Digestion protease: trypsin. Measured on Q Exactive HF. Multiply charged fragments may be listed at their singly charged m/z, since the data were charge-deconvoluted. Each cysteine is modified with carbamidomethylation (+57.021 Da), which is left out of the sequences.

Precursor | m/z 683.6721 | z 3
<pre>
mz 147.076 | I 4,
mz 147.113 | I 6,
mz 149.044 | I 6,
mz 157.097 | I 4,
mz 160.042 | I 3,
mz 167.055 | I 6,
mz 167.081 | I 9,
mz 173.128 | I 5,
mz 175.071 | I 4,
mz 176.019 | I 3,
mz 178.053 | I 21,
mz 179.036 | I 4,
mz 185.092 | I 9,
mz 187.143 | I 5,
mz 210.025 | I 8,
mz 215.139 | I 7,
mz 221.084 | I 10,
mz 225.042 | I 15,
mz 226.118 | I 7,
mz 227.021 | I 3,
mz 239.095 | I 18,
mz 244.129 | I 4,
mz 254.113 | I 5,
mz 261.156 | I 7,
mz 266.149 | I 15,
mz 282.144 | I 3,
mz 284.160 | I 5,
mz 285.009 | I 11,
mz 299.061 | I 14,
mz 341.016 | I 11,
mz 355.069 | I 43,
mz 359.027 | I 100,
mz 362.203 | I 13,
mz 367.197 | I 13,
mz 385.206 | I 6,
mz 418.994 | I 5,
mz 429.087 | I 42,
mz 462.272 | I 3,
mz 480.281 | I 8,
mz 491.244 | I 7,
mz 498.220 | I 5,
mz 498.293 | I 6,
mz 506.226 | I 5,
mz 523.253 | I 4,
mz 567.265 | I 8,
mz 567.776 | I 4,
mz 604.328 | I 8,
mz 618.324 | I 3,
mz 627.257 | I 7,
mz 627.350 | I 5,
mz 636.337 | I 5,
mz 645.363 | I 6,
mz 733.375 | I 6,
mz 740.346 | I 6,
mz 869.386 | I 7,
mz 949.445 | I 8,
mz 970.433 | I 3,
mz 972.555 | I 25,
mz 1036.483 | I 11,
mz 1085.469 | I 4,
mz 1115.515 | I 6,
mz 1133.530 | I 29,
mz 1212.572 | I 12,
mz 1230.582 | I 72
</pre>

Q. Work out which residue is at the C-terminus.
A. It is lysine (K).

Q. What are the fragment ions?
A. 147.113 = y(1)+; 261.156 = y(2)+; 362.203 = y(3)+; 491.244 = y(4)+; 604.328 = y(5)+; 733.375 = y(6)+; 949.445 = y(8)+; 1036.483 = y(9)+; 1133.530 = y(10)+; 567.265 = y(10)++; 1230.582 = y(11)+; 175.071 = b(2)+; 1115.515 = y(10)-H2O+; 1212.572 = y(11)-H2O+; 254.113 = b(3)-H2O+; 147.076 = a(2)+; 244.129 = a(3)+; 266.149 = int PSV-H2O; 282.144 = int PPS; 284.160 = int PSV; 385.206 = int PSVT; 498.220 = int PPSSE; 498.293 = int PSVTL; 627.257 = int PPSSEE; 645.363 = int PSVTLF

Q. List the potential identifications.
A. SSPSVTLFPPSSEELETNK
Reliability: 99%

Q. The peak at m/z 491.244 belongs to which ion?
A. m/z 491.244 is labelled y(4)+, which refers to the last 4 residues (ETNK), charge 1+.

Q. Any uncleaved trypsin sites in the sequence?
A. Missed cleavages: none.

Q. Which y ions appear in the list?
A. y1, y2, y3, y4, y5, y6, y8, y9, y10 and y11.